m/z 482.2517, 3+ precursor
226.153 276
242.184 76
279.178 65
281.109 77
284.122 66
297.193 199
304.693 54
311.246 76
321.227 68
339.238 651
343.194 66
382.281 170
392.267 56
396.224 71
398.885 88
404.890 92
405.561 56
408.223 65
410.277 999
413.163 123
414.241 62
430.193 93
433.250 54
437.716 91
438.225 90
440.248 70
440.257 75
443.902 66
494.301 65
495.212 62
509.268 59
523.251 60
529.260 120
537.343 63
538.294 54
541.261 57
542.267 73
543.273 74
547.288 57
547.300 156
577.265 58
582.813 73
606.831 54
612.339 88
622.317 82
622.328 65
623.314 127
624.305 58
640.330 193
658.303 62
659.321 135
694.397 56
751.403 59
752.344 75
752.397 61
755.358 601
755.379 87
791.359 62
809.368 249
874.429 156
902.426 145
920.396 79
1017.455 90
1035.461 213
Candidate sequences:
* APKIPEGEKVDFD, secure
Molecular formula: C65H101N15O22 | Calculated monoisotopic mass: 1443.7246 Da | Bond coverage: 7 of 12 | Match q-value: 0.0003 | Source protein: Troponin T, fast skeletal muscle (Tnnt3, Q9QZ47) | Protein positions: 59-71 | Species: Mus musculus | Measured neutral mass: 1443.733 Da
Ions assigned:
281.109,y2
495.212,y4
623.314,y5
752.344,y6
809.368,y7
1035.461,y9
297.193,b3
410.277,b4
582.813,b11++
791.359,y7-H2O
920.396,y8-H2O
1017.455,y9-H2O
279.178,b3-H2O
392.267,b4-H2O
382.281,a4
284.122,int. PEG
339.238,int. PKI
413.163,int. PEGE
541.261,int. PEGEK
640.330,int. PEGEKV

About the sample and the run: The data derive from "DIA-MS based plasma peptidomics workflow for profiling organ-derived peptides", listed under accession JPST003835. Organism: Mus musculus. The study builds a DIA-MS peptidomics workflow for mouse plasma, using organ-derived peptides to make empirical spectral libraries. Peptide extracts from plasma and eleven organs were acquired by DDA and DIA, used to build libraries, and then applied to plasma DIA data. The sample: material: muscle; extract: endogenous peptide extract. A protease was not used on the sample before the peptides were measured. What were the spectra measured on? timsTOF HT.